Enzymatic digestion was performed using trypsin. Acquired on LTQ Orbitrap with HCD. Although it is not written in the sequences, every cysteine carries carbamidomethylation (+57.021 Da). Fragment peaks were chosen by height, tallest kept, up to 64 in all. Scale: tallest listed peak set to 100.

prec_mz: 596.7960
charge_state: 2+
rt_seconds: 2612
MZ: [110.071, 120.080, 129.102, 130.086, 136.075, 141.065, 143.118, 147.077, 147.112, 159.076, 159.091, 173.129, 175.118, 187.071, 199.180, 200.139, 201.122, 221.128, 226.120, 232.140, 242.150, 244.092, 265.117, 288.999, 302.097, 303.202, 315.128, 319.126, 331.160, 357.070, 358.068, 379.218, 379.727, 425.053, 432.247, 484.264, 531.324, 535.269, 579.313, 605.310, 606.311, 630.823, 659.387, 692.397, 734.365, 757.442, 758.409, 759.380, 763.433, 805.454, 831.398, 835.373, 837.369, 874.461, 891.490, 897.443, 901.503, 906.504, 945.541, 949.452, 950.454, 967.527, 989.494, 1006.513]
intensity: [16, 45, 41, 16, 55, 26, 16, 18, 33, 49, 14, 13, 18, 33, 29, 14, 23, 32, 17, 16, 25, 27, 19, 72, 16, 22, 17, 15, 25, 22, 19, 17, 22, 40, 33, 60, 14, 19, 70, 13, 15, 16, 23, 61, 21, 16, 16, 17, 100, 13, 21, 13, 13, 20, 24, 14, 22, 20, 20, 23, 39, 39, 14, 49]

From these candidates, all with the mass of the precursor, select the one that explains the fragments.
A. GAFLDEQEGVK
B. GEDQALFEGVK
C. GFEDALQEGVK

Option: B; peptide: GEDQALFEGVK. b and y ions matched in the spectrum: 3 for A, 10 for B and 3 for C.

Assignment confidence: almost certain, 99%
Annotation: 147.112 is y1; 303.202 is y3; 432.247 is y4; 579.313 is y5; 692.397 is y6; 763.433 is y7; 891.490 is y8; 1006.513 is y9; 187.071 is b2; 302.097 is b3; 129.102 is y1-H2O; 130.086 is y1-NH3; 874.461 is y8-NH3; 989.494 is y9-NH3; 159.076 is a2; 315.128 is DQA internal; 120.080 is immonium F